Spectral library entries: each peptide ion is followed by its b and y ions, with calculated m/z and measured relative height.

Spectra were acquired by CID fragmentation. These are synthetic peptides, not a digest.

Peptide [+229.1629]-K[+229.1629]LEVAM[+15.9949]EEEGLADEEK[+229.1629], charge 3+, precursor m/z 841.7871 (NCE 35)
376.276 6 y1
415.281 4 b3^2
464.815 3 b4^2
500.334 4 b5^2
505.318 5 y2
573.852 4 b6^2
587.428 1 b1
624.811 1 y9^2
634.361 12 y3
638.373 5 b7^2
689.333 2 y10^2
700.512 2 b2
702.894 12 b8^2
749.388 15 y4
762.850 1 y11^2
767.415 18 b9^2
795.926 21 b10^2
798.369 2 y12^2
820.425 100 y5
829.555 3 b3
852.468 8 b11^2
887.987 14 b12^2
928.623 2 b4
933.509 3 y6
945.500 11 b13^2
990.531 11 y7
999.660 2 b5
1010.021 5 b14^2
1074.543 5 b15^2
1119.573 4 y8
1248.616 2 y9
1377.658 1 y10
1524.694 2 y11

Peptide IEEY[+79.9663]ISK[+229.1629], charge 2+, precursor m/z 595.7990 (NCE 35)
243.134 12 b2
372.177 8 b3
376.276 56 y1
410.214 1 y4^2
463.308 100 y2
474.736 69 y5^2
539.257 8 y6^2
576.392 45 y3
615.206 34 b4
728.290 35 b5
815.322 15 b6
819.422 23 y4
948.464 14 y5

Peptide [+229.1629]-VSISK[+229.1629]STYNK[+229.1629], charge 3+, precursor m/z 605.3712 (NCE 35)
188.642 3 y1^2
329.239 17 b1
376.276 23 y1
377.718 3 y4^2
416.271 11 b2
487.326 13 b5^2
490.319 14 y2
529.355 8 b3
530.842 11 b6^2
581.366 12 b7^2
616.387 5 b4
643.379 29 y7^2
653.382 18 y3
662.897 12 b8^2
699.922 16 y8^2
719.919 28 b9^2
743.438 100 y9^2
754.430 13 y4
841.462 16 y5
973.645 1 b5
1285.752 1 y7